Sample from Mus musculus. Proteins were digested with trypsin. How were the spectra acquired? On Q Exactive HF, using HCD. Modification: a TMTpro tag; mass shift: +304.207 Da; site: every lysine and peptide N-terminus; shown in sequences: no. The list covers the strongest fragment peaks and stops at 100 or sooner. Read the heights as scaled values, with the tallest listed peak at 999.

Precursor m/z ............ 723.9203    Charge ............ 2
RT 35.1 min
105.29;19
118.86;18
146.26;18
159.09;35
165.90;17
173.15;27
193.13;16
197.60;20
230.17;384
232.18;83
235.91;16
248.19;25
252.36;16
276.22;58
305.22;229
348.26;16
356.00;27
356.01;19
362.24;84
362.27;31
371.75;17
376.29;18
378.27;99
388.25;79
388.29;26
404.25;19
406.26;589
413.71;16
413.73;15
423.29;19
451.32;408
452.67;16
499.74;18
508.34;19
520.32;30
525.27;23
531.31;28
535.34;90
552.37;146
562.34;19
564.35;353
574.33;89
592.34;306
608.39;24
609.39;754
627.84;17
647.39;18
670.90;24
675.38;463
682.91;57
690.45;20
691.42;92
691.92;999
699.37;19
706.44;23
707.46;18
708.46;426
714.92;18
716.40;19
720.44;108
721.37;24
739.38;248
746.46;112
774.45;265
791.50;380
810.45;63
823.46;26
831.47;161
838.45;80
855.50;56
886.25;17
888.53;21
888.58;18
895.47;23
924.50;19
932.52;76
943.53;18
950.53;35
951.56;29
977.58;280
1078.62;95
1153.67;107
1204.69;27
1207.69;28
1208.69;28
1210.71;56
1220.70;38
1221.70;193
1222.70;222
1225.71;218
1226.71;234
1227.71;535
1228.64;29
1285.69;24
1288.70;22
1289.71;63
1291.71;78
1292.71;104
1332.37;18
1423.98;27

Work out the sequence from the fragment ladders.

The precursor sits at m/z 723.9203 with charge 2+, so the neutral mass is 1445.826 Da.

For the y series, read from the C-terminus and start from water plus a proton (19.018):
y1 451.32: +432.30 = K(+304.21)
y2 552.37: +101.05 = T
y3 609.39: +57.02 = G
y4 708.46: +99.07 = V
y5 855.50: +147.04 = M(+15.99)
Whole peptide (MH+) minus the last y ion: 591.33 = a gap that fits M + R, or T + W, after taking off the terminal +304.21 (order open)

Here is the b series, read from the N-terminus and starting from a proton (1.007):
b1 406.26: +405.25 = T with the terminal +304.21
b2 592.34: +186.08 = W
b3 739.38: +147.04 = M(+15.99)
b4 838.45: +99.07 = V
b5 895.47: +57.02 = G
How far from the last b ion to MH+ minus water? 533.35 = a gap that fits K(+304.21) + T (order open)

TWM(ox)VGTK is the matched peptide, and its calculated mass is 1445.820 Da.

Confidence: 99%
Fragment ions: p-CH4SO 2+ at 691.92 | y3 at 609.39 | b1 at 406.26 | b3-CH4SO at 675.38 | y4 at 708.46 | y1 at 451.32 | y5-CH4SO at 791.50 | a2 at 564.35 | b2 at 592.34 | y6-CH4SO at 977.58 | b4-CH4SO at 774.45 | b3 at 739.38 | tag ion at 305.22 | b5-CH4SO at 831.47 | y2 at 552.37 | a1 at 378.27 | y2-NH3 at 535.34 | b2-H2O at 574.33 | b4 at 838.45 | b6-CH4SO at 932.52 | a4 at 810.45 | y5 at 855.50 | W immonium at 159.09 | b3-H2O at 721.37 | b5 at 895.47 | y4-H2O at 690.45 | p-H2O 2+ at 714.92